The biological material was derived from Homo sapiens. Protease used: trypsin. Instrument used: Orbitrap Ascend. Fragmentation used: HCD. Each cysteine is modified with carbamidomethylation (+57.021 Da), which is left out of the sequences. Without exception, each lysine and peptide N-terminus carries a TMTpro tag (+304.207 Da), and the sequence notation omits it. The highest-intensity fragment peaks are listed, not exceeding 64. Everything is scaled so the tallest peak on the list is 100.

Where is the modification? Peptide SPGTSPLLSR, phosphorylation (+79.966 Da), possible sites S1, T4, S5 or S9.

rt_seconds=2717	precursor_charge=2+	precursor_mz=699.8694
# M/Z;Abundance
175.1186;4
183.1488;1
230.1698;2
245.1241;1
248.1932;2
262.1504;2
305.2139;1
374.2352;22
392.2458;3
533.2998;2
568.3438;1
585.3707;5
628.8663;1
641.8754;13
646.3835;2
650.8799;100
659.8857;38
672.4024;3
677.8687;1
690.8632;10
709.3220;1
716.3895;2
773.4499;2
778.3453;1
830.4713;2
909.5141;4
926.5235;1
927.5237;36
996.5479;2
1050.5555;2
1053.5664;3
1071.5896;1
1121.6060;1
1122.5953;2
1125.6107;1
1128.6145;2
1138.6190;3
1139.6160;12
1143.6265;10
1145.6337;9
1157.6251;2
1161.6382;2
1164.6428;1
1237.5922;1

The modified residue is S1: S(ph)PGTSPLLSR. y7 at 773.4499, y8 at 830.4713 and y9 at 927.5237 can be matched with the modification on S1, but not with it on T4. The ions y6 at 672.4024, y8 at 830.4713 and y9 at 927.5237 fit S1 and not S5. Evidence: y5 at 585.3707, y6 at 672.4024 and y9 at 927.5237. Fits S1. Does not fit S9.

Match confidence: near certain, 99%
Peak assignments:
175.1186,y1
245.1241,y2-NH3
262.1504,y2
305.2139,tag ion
568.3438,y5-NH3
585.3707,y5
650.8799,precursor-H3PO4++
672.4024,y6
690.8632,precursor-H2O++
709.3220,b4-H2O
716.3895,b5-H3PO4
773.4499,y7
830.4713,y8
909.5141,y9-H2O
926.5235,b7-H3PO4
927.5237,y9